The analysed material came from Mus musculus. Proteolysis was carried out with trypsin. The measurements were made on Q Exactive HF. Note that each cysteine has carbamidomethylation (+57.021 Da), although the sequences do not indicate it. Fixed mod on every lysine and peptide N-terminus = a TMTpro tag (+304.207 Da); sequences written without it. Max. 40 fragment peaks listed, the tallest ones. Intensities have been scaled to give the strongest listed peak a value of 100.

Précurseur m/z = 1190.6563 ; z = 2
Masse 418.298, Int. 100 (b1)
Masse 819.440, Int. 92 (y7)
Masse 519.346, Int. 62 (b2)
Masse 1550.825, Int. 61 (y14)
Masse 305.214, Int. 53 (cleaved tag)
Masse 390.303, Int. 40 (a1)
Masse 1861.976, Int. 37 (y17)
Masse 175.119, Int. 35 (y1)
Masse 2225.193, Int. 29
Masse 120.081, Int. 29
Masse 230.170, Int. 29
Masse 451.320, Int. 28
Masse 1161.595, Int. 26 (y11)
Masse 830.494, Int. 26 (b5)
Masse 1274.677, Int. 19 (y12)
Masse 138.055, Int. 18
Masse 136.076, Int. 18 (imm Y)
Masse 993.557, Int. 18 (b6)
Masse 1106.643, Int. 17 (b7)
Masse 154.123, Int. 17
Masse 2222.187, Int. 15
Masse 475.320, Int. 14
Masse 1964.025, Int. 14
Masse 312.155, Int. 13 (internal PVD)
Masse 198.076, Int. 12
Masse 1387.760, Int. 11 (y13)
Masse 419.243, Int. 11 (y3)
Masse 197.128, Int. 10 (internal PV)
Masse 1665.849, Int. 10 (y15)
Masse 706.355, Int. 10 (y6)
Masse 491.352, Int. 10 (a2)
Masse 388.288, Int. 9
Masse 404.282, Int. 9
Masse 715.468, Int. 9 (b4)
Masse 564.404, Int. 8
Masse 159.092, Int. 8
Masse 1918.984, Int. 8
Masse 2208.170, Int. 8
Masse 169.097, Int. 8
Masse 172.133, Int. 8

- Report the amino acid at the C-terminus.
  Residue: arginine (R).

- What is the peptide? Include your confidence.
  LTPVDYLLGVADLTGELMR
Estimated probability: 99%
Not ruled out: none

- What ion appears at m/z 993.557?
  Peak m/z 993.557 -> b6: the first 6 residues (LTPVDY), charge 1+.

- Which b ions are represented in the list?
  b1, b2, b4, b5, b6 and b7.

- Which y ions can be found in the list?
  y1, y3, y6, y7, y11, y12, y13, y14, y15 and y17.

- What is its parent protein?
  Translin-associated protein X (Tsnax, Q9QZE7), residues 182 to 200.